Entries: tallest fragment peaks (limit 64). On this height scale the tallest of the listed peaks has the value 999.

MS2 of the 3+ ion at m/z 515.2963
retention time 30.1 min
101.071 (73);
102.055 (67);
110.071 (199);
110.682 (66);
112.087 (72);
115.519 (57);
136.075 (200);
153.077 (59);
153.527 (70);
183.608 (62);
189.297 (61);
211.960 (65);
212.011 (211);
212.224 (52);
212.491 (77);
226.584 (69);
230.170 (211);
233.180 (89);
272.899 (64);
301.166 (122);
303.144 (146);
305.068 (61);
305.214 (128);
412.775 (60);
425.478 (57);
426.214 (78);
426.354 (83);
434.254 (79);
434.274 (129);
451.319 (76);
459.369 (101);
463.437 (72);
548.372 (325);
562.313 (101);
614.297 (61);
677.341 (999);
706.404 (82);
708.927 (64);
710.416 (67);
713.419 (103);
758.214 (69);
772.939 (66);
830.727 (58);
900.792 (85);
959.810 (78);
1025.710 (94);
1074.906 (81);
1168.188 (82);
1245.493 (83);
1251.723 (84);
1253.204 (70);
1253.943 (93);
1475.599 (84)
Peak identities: 451.32 y1+ +K[TMTpro], 548.37 y2+ +P, 434.27 y4++ +YR, 434.25 b1+ +[TMTpro]-E, 562.31 b2+ +Q, 677.34 b3+ +D, 101.07 imm(Q), 102.06 imm(E), 112.09 imm(R-NH3), 136.08 imm(Y), 305.21 tag ion
Suggested sequence: [TMTpro]-EQDYRPK[TMTpro]
Probability correct: 0.95
Modifications: a TMTpro tag on the N-terminus and a TMTpro tag on K7
Formula: C56[13C]14H112N14[15N]4O20
Calculated mass: 1542.8651 Da
Explained intensity: 38%
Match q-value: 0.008
Source protein: Eukaryotic translation initiation factor 4E transporter (EIF4ENIF1, Q9NRA8)
Measured neutral mass: 1542.867 Da
Order not fixed by the main ion series: Y4-R5

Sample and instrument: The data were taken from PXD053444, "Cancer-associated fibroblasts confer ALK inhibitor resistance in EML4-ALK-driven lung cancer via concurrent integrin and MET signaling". The sample derives from Homo sapiens. Urea lysis, reduction/alkylation, Lys-C digestion, TMTpro 16-plex labelling, pooling, high-pH reversed-phase fractionation into 24 concatenated fractions; nanoLC C18 120-min gradient, Q Exactive HF-X, top-20 DDA. Ions fragmented via HCD.